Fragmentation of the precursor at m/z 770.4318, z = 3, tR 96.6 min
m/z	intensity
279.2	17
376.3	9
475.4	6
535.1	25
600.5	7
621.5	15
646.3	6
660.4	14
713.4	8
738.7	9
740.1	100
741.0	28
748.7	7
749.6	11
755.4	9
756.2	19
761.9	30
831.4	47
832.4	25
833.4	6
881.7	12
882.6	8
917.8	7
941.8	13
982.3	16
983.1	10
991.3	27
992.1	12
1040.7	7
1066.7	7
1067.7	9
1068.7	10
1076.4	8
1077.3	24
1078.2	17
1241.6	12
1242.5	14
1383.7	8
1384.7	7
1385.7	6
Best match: [+229.1629]-VVTALAQRPPTDVGQAEATR (0.99)
Calculated mass: 2308.2702 Da; Mass error: +1.5 ppm; Intensity explained: 48%; Cleavages seen: 7 of 19; Source protein: G-protein coupled receptor 35 (GPR35, Q9HC97); Residues: 194-213; Species: Homo sapiens; Measured neutral mass: 2308.274 Da; Residues the ladder does not order: T3-A4, A6-R8, P9-D12, V13-A16, E17-R20
Labelled peaks: 831.4 y8, 1241.6 y12, 621.5 y12++, 941.8 y18++, 991.3 y19++, 600.5 b4, 713.4 b5, 1068.7 b8, 535.1 b8++, 740.1 b12++, 917.8 b16++, 1040.7 a8, 832.4 y8 iso1

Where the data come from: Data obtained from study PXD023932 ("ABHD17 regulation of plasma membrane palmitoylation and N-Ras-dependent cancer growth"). The biological source of the sample is Homo sapiens. Sample details: strain: OCI-AML3; material: cells. Peptides were produced with trypsin as the protease. Which fragmentation method? CID. Low-resolution MS/MS; allow 0.5 m/z on fragment masses.